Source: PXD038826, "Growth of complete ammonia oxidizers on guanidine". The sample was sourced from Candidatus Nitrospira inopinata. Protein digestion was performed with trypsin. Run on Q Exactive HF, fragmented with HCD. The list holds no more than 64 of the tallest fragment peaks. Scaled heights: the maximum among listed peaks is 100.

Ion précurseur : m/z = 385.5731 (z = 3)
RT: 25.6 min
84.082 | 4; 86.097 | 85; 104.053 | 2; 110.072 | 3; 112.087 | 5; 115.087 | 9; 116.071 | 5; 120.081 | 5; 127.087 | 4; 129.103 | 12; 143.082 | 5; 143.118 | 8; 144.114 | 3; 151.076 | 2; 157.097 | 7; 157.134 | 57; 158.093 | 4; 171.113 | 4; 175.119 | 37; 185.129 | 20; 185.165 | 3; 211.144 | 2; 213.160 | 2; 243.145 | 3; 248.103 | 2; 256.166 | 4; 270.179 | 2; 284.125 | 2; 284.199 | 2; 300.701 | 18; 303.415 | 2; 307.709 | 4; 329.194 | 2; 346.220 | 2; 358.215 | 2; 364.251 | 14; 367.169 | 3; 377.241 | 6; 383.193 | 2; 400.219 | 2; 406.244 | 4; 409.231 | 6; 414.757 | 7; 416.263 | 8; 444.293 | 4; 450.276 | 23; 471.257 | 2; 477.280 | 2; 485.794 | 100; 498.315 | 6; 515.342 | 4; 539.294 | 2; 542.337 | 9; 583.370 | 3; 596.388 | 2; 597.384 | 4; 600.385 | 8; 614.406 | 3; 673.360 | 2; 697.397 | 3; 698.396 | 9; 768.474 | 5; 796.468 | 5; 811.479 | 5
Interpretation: ALAALDRGLVR
Assignment confidence: 0.99
Formula: C50H91N17O14; Calculated monoisotopic mass: 1153.6931 Da; Precursor mass error: +3.7 ppm; Backbone bonds with an ion: 8 of 10; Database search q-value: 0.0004; Organism: Candidatus Nitrospira; Measured neutral mass: 1153.697 Da
Marked peaks: 86.097 -> Imm-L/I; 112.087 -> Imm-R-NH3; 115.087 -> int. AA-CO; 143.082 -> int. AA; 143.118 -> int. GL-CO; 157.134 -> a2; 158.093 -> y1-NH3; 171.113 -> int. GL; 175.119 -> y1; 185.129 -> b2; 185.165 -> int. LV-CO; 213.160 -> int. LV; 256.166 -> b3; 300.701 -> y5²⁺; 358.215 -> y6²⁺; 406.244 -> y7-NH3²⁺; 414.757 -> y7²⁺; 444.293 -> y4; 450.276 -> y8²⁺; 477.280 -> y9-NH3²⁺; 485.794 -> y9²⁺; 542.337 -> y10²⁺; 583.370 -> y5-NH3; 698.396 -> y6-NH3; 811.479 -> y7-NH3